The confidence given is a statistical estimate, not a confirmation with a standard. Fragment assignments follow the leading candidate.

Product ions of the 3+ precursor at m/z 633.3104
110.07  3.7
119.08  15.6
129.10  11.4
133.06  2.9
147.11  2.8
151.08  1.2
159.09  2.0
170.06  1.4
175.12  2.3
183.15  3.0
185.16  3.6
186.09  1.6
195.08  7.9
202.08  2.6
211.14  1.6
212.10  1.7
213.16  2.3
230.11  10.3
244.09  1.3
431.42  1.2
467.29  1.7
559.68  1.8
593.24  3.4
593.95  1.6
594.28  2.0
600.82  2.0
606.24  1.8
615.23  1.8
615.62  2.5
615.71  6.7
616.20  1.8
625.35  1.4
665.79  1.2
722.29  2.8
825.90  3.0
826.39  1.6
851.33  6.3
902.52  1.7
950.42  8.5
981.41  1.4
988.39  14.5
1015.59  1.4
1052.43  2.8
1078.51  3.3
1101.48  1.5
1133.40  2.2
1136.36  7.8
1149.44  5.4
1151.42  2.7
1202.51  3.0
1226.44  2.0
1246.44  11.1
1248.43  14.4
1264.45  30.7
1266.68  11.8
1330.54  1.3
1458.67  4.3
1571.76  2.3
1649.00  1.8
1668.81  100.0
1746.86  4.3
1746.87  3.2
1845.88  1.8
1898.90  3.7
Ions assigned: 175.12 = y1 +R; 593.24 = y5; 722.29 = y6 +E; 851.33 = y7 +E; 988.39 = y8 +H; 1101.48 = y9 +I; 1202.51 = y10 +T; 665.79 = y11^2+ +Q; 1458.67 = y12 +K; 1571.76 = y13 +L; 1668.81 = y14 +P; 230.11 = b2 +TQ; 825.90 = y14-H2O^2+; 826.39 = y14-NH3^2+; 212.10 = b2-H2O; 183.15 = int(PL-CO); 202.08 = int(NS); 211.14 = int(PL); 467.29 = int(QPLK); 110.07 = imm(H)
Matches:
1) TQPLKQTIHEEGC[Carbamidomethyl]NSR - 99%
Modifications: carbamidomethylation on C13
Monoisotopic mass: 1896.9112 Da
Precursor error: -1.0 ppm
Backbone bonds with an ion: 11 of 15
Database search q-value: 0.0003
Measured neutral mass: 1896.909 Da

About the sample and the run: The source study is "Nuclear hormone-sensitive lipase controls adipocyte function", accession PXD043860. The sample derives from Homo sapiens. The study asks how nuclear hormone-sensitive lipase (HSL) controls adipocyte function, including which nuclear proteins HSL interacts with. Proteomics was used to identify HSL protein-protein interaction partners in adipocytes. Cleaved with trypsin. For these measurements the instrument was Q Exactive. Multiply charged fragments may be listed at their singly charged m/z, since the data were charge-deconvoluted.